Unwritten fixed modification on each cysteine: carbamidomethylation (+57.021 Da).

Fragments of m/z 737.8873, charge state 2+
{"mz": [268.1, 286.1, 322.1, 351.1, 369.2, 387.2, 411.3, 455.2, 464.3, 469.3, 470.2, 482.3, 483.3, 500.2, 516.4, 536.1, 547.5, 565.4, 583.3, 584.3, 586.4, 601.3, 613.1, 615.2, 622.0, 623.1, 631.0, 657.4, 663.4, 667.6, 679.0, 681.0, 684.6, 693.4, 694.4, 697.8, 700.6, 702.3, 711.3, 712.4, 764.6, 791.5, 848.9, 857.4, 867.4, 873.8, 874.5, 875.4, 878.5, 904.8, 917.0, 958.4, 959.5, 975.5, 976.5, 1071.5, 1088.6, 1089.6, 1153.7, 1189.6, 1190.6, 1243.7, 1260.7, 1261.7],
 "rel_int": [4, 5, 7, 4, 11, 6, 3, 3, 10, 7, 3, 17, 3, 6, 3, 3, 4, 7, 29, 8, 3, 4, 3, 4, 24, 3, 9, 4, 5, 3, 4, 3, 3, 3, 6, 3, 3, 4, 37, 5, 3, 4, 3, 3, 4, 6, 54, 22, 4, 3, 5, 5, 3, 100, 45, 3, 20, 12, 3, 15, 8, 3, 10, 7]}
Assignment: TLATITYQNFFR
Match confidence: near certain
PTMs: none | Precursor error: -1.1 ppm | Explained intensity: 77% | Order taken from the database: T1-L2, F11-R12
Matched peaks: 975.5 -> y7, 874.5 -> y6, 976.5 -> y7 13C, 711.3 -> y5, 583.3 -> y4, 622.0 -> y10-H2O 2+, 1088.6 -> y8, 482.3 -> b5-H2O, 1189.6 -> y9, 1089.6 -> y8 13C, 369.2 -> b4-H2O, 1260.7 -> y10, 631.0 -> y10 2+, 1190.6 -> y9 13C, 584.3 -> y4 13C, 1261.7 -> y10 13C, 469.3 -> y3, 322.1 -> y2, 694.4 -> y5-NH3, 500.2 -> b5, 387.2 -> b4, 712.4 -> y5 13C, 958.4 -> y7-NH3, 286.1 -> b3, 268.1 -> b3-H2O, 601.3 -> b6, 1243.7 -> y10-NH3, 959.5 -> y7-NH3 13C, 857.4 -> y6-NH3, 1153.7 -> b10, 1071.5 -> y8-NH3, 693.4 -> y5-H2O

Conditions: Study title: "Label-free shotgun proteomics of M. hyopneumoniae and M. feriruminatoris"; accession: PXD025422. Organisms in this study: Mesomycoplasma hyopneumoniae 232 and Mycoplasma feriruminatoris. Experimental condition: strain: 232; material: cells; medium: Hayflick medium without glucose with 0.5% sodium pyruvate; time: 48 h growth. Protease for the digest: trypsin. Instrument used: LTQ Orbitrap Velos. Fragmentation used: CID. The fragment scans are low resolution (about ±0.5 m/z).